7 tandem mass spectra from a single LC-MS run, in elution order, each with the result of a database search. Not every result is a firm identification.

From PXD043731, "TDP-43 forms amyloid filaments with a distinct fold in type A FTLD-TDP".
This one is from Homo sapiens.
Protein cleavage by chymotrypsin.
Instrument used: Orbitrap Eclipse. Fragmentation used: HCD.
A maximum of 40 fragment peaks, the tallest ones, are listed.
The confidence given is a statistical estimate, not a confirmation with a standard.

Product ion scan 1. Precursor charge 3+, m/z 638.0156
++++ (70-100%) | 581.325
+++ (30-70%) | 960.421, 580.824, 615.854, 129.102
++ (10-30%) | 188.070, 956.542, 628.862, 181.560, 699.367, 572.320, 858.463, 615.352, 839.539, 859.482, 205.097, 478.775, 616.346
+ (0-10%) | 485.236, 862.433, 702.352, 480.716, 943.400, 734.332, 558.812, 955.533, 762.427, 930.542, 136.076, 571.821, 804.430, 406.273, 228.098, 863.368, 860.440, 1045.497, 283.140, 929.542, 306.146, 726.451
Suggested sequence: VKIKQEILPEERMNGQ - fairly high, 90%
Matched intensity: 17%; Protein: Cold shock domain-containing protein E1 (CSDE1, O75534); Protein positions: 88-103
Fragment ions:
y8²⁺ 480.72
b6 726.45
y6 734.33
b7 839.54
y7 863.37
y8-NH3 943.40
y8 960.42

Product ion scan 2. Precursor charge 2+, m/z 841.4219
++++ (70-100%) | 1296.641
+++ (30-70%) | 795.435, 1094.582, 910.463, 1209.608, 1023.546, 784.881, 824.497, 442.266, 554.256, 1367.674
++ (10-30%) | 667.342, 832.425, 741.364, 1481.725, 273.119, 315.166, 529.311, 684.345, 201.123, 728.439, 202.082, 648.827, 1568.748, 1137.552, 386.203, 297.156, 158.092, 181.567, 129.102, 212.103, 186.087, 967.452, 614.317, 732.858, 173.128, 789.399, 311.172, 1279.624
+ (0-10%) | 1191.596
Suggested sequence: ISNASDALDKIRYES - high, 99%
Matched intensity: 80%
Fragment ions:
internal NA-CO 158.09
a2 173.13
internal NA 186.09
b2 201.12
internal SN 202.08
internal SNA 273.12
b3-H2O 297.16
b3 315.17
b4 386.20
y4 554.26
y11²⁺ 648.83
y5 667.34
y12²⁺ 684.35
y13-NH3²⁺ 732.86
y13²⁺ 741.36
y14²⁺ 784.88
y6 795.44
precursor-H2O²⁺ 832.43
y7 910.46
y8 1023.55
y9 1094.58
y10-H2O 1191.60
y10 1209.61
y11-NH3 1279.62
y11 1296.64
y12 1367.67
y13 1481.73
y14 1568.75

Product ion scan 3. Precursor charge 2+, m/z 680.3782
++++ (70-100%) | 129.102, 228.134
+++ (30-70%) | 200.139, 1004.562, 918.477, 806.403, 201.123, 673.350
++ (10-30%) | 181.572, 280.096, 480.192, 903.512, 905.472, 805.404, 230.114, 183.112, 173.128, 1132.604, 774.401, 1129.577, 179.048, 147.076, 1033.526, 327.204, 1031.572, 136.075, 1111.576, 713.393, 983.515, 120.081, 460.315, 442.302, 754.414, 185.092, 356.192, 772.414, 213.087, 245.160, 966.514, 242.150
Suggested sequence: GAVQTGVDTAKTVL - low, 45% / GAVQGGLDTTKTVL - low, 45%
Different peptides fit this precursor.
Fragment ions under the best match:
a3 200.14
b3 228.13
b4 356.19
y4-H2O 442.30
y4 460.32
y9 903.51
y10 1004.56
b12-H2O 1111.58
b12 1129.58

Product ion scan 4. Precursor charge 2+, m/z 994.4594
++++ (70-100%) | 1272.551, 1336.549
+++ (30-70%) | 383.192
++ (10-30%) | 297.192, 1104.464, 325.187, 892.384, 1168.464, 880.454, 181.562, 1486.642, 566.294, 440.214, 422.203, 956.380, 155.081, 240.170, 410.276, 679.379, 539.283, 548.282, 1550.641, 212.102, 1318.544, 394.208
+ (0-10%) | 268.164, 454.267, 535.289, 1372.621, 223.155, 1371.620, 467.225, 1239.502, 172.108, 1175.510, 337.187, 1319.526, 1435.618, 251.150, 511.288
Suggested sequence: IGPGIDVPAPDM[+15.9949]STGEREM - medium, 80% / IGPGIDVPAPDMSTGEREM[+15.9949] - very low, 10%
These differ only in where the modification sits.
Protein: Glutamate dehydrogenase 1, mitochondrial (GLUD1, P00367); Protein positions: 215-233
Fragment ions under the best match:
internal GPG 212.10
a3 240.17
b3 268.16
a4 297.19
b4 325.19
internal PGID 383.19
b6-H2O 535.29
y8-CH4SO 892.38
y8 956.38
y10-CH4SO 1104.46
y10 1168.46
y11 1239.50
y12-CH4SO 1272.55
y12-H2O 1318.54
y12-NH3 1319.53
y12 1336.55
y13-CH4SO 1371.62
y13-CH4SO isotope 1372.62
y13 1435.62
y14-CH4SO 1486.64
y14 1550.64

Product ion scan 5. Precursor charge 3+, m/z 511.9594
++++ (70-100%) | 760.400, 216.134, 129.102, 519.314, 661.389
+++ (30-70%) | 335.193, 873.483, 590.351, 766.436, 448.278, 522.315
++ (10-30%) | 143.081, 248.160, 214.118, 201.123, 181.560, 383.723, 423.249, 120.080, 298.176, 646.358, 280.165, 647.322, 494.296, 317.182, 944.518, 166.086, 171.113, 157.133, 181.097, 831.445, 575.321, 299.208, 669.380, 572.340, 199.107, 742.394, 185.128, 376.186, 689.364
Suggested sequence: AKDFLAGGIAAAISKT - high, 98%
Matched intensity: 67%; Protein: ADP/ATP translocase 3 (SLC25A6, P12236); Protein positions: 9-24
Fragment ions:
F immonium 120.08
internal AA 143.08
internal LA-CO 157.13
internal GI 171.11
internal LA 185.13
internal IS 201.12
internal AAA 214.12
internal SK 216.13
y2 248.16
y3-H2O 317.18
y3 335.19
internal DFL 376.19
y4 448.28
y5 519.31
y6-H2O 572.34
b5 575.32
y6 590.35
b6 646.36
y7 661.39
b8-H2O 742.39
b8 760.40
b9 873.48
b10 944.52

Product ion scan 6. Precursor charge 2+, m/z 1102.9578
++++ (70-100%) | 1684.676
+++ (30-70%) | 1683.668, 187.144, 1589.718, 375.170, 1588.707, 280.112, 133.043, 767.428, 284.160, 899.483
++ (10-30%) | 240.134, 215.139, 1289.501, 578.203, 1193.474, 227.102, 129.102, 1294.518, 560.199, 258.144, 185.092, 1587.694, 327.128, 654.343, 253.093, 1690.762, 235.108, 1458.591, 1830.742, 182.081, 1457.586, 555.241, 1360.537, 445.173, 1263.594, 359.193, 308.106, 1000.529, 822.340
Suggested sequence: TIC[+57.0215]FPEYTGPNTYEDAAAY and a sodium ion in place of a proton (+21.982 Da), position not fixed by the fragments - low, 40%
Fragment ions:
C(cam) immonium 133.04
y1 182.08
a2 187.14
b2 215.14
y2-H2O 235.11
b3 375.17
y11 1193.47
y12 1294.52
y13 1457.59
y13 isotope 1458.59
y15 1683.67
y15 isotope 1684.68
y16 1830.74

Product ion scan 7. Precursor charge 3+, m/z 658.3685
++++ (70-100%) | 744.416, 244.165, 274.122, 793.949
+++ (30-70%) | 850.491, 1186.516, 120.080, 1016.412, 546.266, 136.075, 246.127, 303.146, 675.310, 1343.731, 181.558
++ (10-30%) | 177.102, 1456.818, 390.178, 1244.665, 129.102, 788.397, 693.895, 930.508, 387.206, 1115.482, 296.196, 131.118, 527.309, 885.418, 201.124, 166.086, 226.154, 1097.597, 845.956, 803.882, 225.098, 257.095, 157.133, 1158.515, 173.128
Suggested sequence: IC[+57.0215]LVTGSPSIRDVIAFPK - fairly high, 90%
Matched intensity: 49%; Protein: Aspartate--tRNA ligase, mitochondrial (DARS2, Q6PI48); Protein positions: 589-606
Fragment ions:
F immonium 120.08
y1-H2O 129.10
internal VT-CO 173.13
internal VT 201.12
y2-H2O 226.15
y2 244.17
a2 246.13
b2 274.12
b3 387.21
y13²⁺ 693.90
y14²⁺ 744.42
y15²⁺ 793.95
y16²⁺ 850.49
y17²⁺ 930.51